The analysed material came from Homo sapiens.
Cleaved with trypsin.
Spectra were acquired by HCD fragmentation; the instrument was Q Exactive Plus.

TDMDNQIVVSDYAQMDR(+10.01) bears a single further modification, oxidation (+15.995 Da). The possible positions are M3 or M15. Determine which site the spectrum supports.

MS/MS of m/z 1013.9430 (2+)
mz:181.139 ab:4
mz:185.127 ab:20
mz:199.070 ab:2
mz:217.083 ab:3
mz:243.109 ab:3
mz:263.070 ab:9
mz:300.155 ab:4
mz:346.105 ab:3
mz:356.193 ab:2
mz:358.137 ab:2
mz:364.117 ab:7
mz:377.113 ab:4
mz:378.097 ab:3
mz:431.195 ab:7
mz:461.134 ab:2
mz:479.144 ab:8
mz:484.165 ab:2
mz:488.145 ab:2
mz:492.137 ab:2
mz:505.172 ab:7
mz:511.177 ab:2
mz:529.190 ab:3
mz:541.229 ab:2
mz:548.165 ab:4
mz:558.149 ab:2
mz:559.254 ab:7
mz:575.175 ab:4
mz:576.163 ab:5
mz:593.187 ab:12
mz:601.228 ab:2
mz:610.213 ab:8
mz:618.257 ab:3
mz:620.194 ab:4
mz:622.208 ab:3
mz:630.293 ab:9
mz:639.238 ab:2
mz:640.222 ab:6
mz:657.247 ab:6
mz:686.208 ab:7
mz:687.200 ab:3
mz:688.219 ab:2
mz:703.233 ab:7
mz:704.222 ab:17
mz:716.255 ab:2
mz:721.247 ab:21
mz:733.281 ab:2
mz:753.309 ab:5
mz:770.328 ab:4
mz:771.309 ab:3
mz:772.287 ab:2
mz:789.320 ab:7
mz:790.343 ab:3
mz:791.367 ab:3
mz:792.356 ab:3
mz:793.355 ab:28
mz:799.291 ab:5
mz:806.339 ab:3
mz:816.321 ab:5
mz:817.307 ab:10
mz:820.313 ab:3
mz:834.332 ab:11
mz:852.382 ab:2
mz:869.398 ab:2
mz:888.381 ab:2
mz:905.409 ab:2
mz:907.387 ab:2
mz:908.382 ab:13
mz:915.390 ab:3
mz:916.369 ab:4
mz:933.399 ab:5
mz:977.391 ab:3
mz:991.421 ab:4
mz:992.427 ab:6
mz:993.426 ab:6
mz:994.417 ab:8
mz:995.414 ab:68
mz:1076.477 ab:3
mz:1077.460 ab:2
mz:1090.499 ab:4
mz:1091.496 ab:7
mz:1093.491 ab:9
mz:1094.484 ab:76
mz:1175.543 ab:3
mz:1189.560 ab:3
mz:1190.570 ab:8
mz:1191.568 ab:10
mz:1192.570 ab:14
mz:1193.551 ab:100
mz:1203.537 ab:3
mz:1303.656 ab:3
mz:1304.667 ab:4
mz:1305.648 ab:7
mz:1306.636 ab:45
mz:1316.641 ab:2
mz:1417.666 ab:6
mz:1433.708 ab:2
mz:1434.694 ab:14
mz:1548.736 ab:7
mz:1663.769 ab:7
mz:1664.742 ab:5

A fit to y8 at 995.414, y9 at 1094.484 and y10 at 1193.551 is obtained with M3 and not with M15. The modified site is M3, giving TDM(+15.99)DNQIVVSDYAQMDR(+10.01).

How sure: very strong
Peak labels:
  185.127 y1
  199.070 b2-H2O
  217.083 b2
  243.109 internal NQ
  263.070 internal DM(+15.99)
  300.155 y2
  346.105 b3-H2O
  356.193 internal NQI
  358.137 internal DNQ
  364.117 b3
  377.113 internal M(+15.99)DN
  378.097 internal DM(+15.99)D
  431.195 y3
  461.134 b4-H2O
  479.144 b4
  492.137 internal DM(+15.99)DN
  505.172 internal M(+15.99)DNQ
  529.190 b5-CH4SO
  559.254 y4
  575.175 b5-H2O
  576.163 b5-NH3
  593.187 b5
  630.293 y5
  657.247 b6-CH4SO
  703.233 b6-H2O
  704.222 b6-NH3
  721.247 b6
  770.328 b7-CH4SO
  793.355 y6
  806.339 a7
  816.321 b7-H2O
  817.307 b7-NH3
  834.332 b7
  869.398 b8-CH4SO
  905.409 a8
  908.382 y7
  915.390 b8-H2O
  916.369 b8-NH3
  933.399 b8
  995.414 y8
  1076.477 y9-H2O
  1077.460 y9-NH3
  1094.484 y9
  1175.543 y10-H2O
  1193.551 y10
  1306.636 y11
  1417.666 y12-NH3
  1434.694 y12
  1548.736 y13
  1663.769 y14